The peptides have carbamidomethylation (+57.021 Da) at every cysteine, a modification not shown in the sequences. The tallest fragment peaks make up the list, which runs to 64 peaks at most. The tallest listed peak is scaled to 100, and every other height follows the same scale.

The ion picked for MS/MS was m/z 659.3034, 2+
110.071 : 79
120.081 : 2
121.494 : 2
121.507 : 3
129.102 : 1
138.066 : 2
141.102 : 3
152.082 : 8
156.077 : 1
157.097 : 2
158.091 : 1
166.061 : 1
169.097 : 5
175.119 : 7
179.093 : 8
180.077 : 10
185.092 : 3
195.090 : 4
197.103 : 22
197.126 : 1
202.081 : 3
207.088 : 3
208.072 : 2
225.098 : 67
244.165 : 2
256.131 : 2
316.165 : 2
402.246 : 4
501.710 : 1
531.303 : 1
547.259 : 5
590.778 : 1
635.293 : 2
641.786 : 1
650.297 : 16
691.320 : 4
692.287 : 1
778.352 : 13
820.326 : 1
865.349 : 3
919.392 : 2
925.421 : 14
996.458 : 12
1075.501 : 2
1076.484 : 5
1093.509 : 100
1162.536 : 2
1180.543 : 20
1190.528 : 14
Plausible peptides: {"HSPAFSCEQVR": "99%"}
PTMs: only the fixed ones; Theoretical neutral mass: 1316.5932 Da; Mass error: -0.7 ppm; Matched intensity: 84%; Backbone bonds with an ion: 8 of 10; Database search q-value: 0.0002; From protein: Monocyte differentiation antigen CD14 (CD14, P08571); Residues: 181-191; Precursor neutral mass: 1316.592 Da; Order not shown by the fragments: C7-E8, Q9-V10
Assignments:
110.071 : 79 [immonium H]
120.081 : 2 [immonium F]
121.494 : 2 [?]
121.507 : 3 [?]
129.102 : 1 [?]
138.066 : 2 [?]
141.102 : 3 [internal PA-CO]
152.082 : 8 [?]
156.077 : 1 [?]
157.097 : 2 [internal SP-CO]
158.091 : 1 [y1-NH3]
166.061 : 1 [?]
169.097 : 5 [internal PA]
175.119 : 7 [y1]
179.093 : 8 [?]
180.077 : 10 [?]
185.092 : 3 [internal SP]
195.090 : 4 [?]
197.103 : 22 [a2]
197.126 : 1 [?]
202.081 : 3 [?]
207.088 : 3 [b2-H2O]
208.072 : 2 [?]
225.098 : 67 [b2]
244.165 : 2 [?]
256.131 : 2 [internal SPA]
316.165 : 2 [internal PAF]
402.246 : 4 [y3]
501.710 : 1 [?]
531.303 : 1 [?]
547.259 : 5 [y9++]
590.778 : 1 [y10++]
635.293 : 2 [?]
641.786 : 1 [?]
650.297 : 16 [precursor-H2O++]
691.320 : 4 [y5]
692.287 : 1 [?]
778.352 : 13 [y6]
820.326 : 1 [?]
865.349 : 3 [?]
919.392 : 2 [?]
925.421 : 14 [y7]
996.458 : 12 [y8]
1075.501 : 2 [y9-H2O]
1076.484 : 5 [y9-NH3]
1093.509 : 100 [y9]
1162.536 : 2 [y10-H2O]
1180.543 : 20 [y10]
1190.528 : 14 [?]

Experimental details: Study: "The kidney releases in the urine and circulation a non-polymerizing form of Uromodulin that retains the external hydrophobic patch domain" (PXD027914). The biological material was derived from Homo sapiens. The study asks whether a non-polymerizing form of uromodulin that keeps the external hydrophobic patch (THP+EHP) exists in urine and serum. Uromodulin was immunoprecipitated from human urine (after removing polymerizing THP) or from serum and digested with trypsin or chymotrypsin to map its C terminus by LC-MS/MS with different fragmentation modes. Experimental condition: material: urine; method: Orbitrap Exploris 480, FAIMS 3 compensation voltages, 180 min gradient. Cleavage enzyme: trypsin. Peptide fragmentation: HCD.